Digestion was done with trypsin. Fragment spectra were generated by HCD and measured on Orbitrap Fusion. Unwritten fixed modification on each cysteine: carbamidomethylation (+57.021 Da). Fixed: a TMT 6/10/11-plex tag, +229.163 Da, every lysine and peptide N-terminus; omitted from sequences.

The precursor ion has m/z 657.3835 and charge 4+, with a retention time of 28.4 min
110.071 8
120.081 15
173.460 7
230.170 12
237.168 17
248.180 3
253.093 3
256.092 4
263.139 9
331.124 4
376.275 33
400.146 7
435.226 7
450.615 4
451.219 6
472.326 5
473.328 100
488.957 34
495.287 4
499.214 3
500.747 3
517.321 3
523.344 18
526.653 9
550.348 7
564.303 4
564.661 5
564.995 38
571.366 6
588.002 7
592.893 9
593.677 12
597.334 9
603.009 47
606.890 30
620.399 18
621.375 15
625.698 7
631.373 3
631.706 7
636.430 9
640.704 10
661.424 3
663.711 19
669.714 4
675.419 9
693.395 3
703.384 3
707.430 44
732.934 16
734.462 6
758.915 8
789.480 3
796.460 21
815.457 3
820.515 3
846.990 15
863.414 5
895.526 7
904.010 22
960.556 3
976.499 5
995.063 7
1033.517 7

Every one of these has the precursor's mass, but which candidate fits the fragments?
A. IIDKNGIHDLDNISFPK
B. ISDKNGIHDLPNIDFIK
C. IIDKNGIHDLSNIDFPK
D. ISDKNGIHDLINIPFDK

A, peptide IIDKNGIHDLDNISFPK. Matching b and y ions: 22 for A, 2 for B, 16 for C and 5 for D.

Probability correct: 0.99
Peak labels: 376.28 (y1); 473.33 (y2); 237.17 (y2^2); 620.40 (y3); 707.43 (y4); 820.52 (y5); 571.37 (b3); 550.35 (b6^2); 606.89 (b7^2); 675.42 (b8^2); 450.62 (b8^3); 732.93 (b9^2); 488.96 (b9^3); 789.48 (b10^2); 526.65 (b10^3); 846.99 (b11^2); 565.00 (b11^3); 904.01 (b12^2); 603.01 (b12^3); 960.56 (b13^2); 640.70 (b13^3); 669.71 (b14^3); 995.06 (b14-H2O^2); 253.09 (internal HD); 110.07 (H immonium); 120.08 (F immonium); 230.17 (tag ion)